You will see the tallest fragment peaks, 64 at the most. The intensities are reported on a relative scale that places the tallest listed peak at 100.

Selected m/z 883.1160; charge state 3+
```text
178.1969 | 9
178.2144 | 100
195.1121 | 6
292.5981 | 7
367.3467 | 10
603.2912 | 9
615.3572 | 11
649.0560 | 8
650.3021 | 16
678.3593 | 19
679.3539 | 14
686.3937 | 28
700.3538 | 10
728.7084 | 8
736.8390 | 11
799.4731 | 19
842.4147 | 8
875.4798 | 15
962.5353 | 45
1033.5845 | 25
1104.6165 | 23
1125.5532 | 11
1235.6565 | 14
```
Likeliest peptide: GGTLGMPKDEAANGLMAAYLAQAGLAR
Match confidence: fairly confident
Lower-ranked matches: n/a
Formula: C113H187N33O36S2; Monoisotopic mass: 2646.3258 Da; Precursor error: +0.1 ppm; Share of listed intensity explained: 42%; Backbone bonds with an ion: 8 of 26; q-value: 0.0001; Residues the ladder does not order: G1-G14, Q22-R27
Fragment matches:
615.3572: y6
686.3937: y7
799.4731: y8
962.5353: y9
1033.5845: y10
1104.6165: y11
1235.6565: y12
650.3021: b14^2

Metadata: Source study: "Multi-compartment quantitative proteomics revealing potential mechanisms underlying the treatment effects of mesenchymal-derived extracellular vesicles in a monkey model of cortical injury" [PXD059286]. This one is from Macaca mulatta. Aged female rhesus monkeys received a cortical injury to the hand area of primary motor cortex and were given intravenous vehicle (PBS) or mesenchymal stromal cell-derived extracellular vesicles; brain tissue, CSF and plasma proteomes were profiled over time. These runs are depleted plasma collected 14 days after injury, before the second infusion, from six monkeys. Cleaved with trypsin. Fragment spectra were generated by HCD and measured on Orbitrap Fusion Lumos.